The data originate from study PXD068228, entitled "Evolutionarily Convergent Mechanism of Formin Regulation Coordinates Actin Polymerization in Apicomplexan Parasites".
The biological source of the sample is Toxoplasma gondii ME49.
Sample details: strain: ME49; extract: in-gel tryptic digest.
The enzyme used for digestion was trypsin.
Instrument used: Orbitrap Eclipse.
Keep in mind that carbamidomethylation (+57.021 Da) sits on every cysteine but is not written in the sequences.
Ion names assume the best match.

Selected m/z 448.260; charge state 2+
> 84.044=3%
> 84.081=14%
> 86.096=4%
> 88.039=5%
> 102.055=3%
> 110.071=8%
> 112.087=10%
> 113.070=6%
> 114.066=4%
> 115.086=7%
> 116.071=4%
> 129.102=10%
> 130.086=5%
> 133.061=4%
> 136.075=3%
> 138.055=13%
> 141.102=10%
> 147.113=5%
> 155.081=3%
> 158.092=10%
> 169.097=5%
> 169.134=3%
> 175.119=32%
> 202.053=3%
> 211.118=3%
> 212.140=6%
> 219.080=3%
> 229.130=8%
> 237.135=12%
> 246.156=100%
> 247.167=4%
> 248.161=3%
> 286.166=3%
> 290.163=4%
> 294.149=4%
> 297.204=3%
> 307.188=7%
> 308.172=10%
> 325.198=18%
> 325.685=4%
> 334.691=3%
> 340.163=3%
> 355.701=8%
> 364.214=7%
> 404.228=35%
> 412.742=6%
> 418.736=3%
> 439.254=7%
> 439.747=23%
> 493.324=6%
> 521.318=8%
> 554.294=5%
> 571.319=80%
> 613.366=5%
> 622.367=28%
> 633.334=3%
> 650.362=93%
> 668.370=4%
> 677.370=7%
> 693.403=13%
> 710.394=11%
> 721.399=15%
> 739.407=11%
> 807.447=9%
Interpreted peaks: y1 +R 175.119, y2 +A 246.156, y5 +PVE 571.319, y5 2+ 286.166, y6 2+ +R 364.214, y7 2+ +P 412.742, b2 +AP 169.097, b3 +R 325.198, b5 +PV 521.318, b6 +E 650.362, b6 2+ 325.685, b7 +A 721.399, y1-NH3 158.092, y2-NH3 229.130, y5-NH3 554.294, y6-NH3 710.394, y6-NH3 2+ 355.701, y7-NH3 807.447, y7-NH3 2+ 404.228, b3-H2O 307.188, b3-NH3 308.172, b6-NH3 633.334, a2 141.102, a3 297.204, a5 493.324, a6 622.367, a7 693.403, precursor-H2O 2+ 439.254, precursor-NH3 2+ 439.747, E-H2O immonium 84.044, E immonium 102.055, R-NH3 immonium 112.087
Candidates, best first:
1) APRPVEAR (almost certain, 99%)
Modified residues: none
Formula: C38H66N14O11
Calculated monoisotopic mass: 894.5035 Da
Backbone bonds with an ion: 6 of 7
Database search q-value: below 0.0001
Stretches of unproven order: P4-V5